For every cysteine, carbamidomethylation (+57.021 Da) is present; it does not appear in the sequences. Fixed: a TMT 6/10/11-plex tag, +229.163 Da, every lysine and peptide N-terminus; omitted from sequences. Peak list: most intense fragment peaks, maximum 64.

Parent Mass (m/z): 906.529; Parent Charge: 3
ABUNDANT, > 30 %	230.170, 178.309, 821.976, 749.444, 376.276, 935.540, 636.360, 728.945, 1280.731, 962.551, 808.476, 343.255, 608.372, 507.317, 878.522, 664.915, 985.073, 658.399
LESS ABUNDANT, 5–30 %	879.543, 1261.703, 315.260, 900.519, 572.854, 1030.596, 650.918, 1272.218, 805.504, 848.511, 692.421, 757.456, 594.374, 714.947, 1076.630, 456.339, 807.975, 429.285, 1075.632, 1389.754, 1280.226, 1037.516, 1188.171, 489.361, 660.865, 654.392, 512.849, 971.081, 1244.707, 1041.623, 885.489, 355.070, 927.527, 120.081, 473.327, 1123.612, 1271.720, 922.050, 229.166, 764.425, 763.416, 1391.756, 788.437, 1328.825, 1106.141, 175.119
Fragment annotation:
y1 +K: 376.276
y2 +M: 507.317
y3 +E: 636.360
y4 +L: 749.444
y5 +V: 848.511
y6 +N: 962.551
y7 +I: 1075.632
y9 +GE: 1261.703
y10 +Q: 1389.754
y14²⁺: 1030.596
y17²⁺ +LSD: 1188.171
b1 +I: 343.255
b2 +L: 456.339
b4 +SD: 658.399
b6²⁺ +KE: 572.854
b7²⁺ +A: 608.372
b8 +L: 1328.825
b8²⁺: 664.915
b9²⁺ +Q: 728.945
b10²⁺ +G: 757.456
b11²⁺ +E: 821.976
b12²⁺ +I: 878.522
b13²⁺ +N: 935.540
b14²⁺ +V: 985.073
b15²⁺ +L: 1041.623
b16²⁺ +E: 1106.141
a1: 315.260
precursor-H2O³⁺: 900.519
intact tag: 230.170
y7+i: 1076.630
Candidates:
#1 ILSDKEALQGEINVLEMK (0.99)
Modifications: only the fixed ones; Formula: C112[13C]12H212N25[15N]3O36S; Calculated monoisotopic mass: 2716.5653 Da; Bonds covered: 15 of 17; Observed mass: 2716.565 Da; Order not fixed by the main ion series: S3-D4, K5-E6

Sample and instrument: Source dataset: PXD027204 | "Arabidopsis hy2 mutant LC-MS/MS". The sample originates from Arabidopsis thaliana. Conditions of this sample: strain: Col-4; material: seedlings; genotype: wild type; medium: half-strength Murashige and Skoog, 1% sucrose, agar; fraction: 5. Peptides were produced with trypsin as the protease. Instrument and fragmentation method: Orbitrap Fusion Lumos, HCD.